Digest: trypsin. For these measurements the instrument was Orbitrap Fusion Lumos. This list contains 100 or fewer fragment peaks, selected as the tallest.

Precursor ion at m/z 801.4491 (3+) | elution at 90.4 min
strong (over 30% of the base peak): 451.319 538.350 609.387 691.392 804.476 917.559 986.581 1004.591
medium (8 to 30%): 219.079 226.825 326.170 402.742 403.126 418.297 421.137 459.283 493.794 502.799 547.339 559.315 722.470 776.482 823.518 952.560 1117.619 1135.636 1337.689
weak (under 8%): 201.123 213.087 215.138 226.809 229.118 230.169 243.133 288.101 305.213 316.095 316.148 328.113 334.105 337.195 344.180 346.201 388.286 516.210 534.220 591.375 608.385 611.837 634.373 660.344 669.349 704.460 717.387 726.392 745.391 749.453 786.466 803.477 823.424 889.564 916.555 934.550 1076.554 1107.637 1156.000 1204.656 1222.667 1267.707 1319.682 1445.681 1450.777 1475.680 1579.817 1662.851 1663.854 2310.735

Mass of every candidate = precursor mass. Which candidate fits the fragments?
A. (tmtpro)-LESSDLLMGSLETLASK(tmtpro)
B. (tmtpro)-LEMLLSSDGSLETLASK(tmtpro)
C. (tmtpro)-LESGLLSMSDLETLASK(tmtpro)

C fits best.

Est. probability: 0.99
Annotation:
201.123	internal-LS
215.138	internal-TL
219.079	internal-SM
229.118	internal-DL
243.133	internal-LE
305.213	whole tag
316.095	internal-MSD-18
316.148	internal-SDL
326.170	internal-LET-18
334.105	internal-MSD
344.180	internal-LET
418.297	b1
421.137	internal-SMSD
451.319	y1
538.350	y2
547.339	b2
591.375	y3-18
609.387	y3
634.373	b3
691.392	b4
704.460	y4-18
722.470	y4
776.482	a5
786.466	b5-18
804.476	b5
823.518	y5
889.564	a6
917.559	b6
934.550	y6-18
952.560	y6
986.581	b7-18
1004.591	b7
1107.637	a8
1117.619	b8-18
1135.636	b8
1204.656	b9-18
1222.667	b9
1267.707	y9
1319.682	b10-18
1337.689	b10
1450.777	b11
1579.817	b12
1662.851	b13-18
1663.854	b13-18 iso1